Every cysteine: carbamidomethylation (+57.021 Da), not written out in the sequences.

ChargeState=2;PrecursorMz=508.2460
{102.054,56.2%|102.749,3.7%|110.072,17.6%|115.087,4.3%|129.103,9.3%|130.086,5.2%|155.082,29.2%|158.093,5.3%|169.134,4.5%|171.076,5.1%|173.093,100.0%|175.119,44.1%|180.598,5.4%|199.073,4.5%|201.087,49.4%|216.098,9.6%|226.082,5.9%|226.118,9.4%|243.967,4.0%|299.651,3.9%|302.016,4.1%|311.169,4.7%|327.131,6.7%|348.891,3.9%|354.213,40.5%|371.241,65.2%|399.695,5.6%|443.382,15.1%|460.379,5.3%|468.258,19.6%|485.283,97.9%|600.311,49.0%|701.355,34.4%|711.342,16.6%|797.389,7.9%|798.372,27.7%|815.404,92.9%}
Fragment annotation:
- y1 +R, 175.119
- y3 +PV, 371.241
- y4 +N, 485.283
- y5 +D, 600.311
- y6 +T, 701.355
- y7 +N, 815.404
- b2 +AE, 201.087
- y1-17, 158.093
- y3-17, 354.213
- y4-17, 468.258
- y7-18, 797.389
- y7-17, 798.372
- y7-17^2+, 399.695
- a2, 173.093
- NT internal, 216.098
- DNP internal, 327.131
- immonium E, 102.054
ID: AENTDNPVR
Chance of being right: 99%
Mods: none
Elemental formula: C40H66N14O17
Calculated monoisotopic mass: 1014.4730 Da
Explained intensity: 81%
Bonds covered: 6 of 8
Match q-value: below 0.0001
Residues whose order the peaks leave open: A1-E2, P7-V8

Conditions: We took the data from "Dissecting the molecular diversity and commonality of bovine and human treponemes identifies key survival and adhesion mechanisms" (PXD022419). Recorded for this sample: material: cell pellet. Enzyme used for proteolysis: trypsin. Measured on Q Exactive.